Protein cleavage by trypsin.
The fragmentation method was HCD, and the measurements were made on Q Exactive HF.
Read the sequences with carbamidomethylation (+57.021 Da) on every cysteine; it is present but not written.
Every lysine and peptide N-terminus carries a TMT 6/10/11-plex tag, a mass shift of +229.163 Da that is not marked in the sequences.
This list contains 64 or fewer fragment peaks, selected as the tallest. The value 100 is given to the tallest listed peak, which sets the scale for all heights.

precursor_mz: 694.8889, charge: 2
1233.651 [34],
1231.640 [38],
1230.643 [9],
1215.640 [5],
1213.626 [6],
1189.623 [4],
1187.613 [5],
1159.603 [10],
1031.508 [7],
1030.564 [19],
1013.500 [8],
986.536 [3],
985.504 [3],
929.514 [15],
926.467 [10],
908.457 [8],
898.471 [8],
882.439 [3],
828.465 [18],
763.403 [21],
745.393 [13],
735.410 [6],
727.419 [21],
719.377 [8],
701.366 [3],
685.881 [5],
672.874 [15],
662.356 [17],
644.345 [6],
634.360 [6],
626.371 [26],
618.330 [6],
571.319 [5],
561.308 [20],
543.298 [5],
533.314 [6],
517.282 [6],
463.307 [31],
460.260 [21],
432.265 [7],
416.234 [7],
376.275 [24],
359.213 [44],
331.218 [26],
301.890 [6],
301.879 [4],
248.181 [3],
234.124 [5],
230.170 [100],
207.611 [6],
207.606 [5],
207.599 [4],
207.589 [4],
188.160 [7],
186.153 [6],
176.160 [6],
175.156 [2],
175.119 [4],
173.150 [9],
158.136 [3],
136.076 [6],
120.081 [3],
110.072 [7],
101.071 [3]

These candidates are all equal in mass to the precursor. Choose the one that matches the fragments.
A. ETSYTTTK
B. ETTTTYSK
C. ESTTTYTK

B, sequence ETTTTYSK.

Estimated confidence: near certain
Fragment annotation:
376.275,y1
463.307,y2
626.371,y3
727.419,y4
828.465,y5
929.514,y6
1030.564,y7
359.213,b1
460.260,b2
561.308,b3
662.356,b4
763.403,b5
926.467,b6
1013.500,b7
543.298,b3-H2O
644.345,b4-H2O
745.393,b5-H2O
908.457,b6-H2O
331.218,a1
432.265,a2
533.314,a3
634.360,a4
735.410,a5
898.471,a6
985.504,a7
685.881,parent-H2O²⁺
136.076,Y immonium
230.170,cleaved tag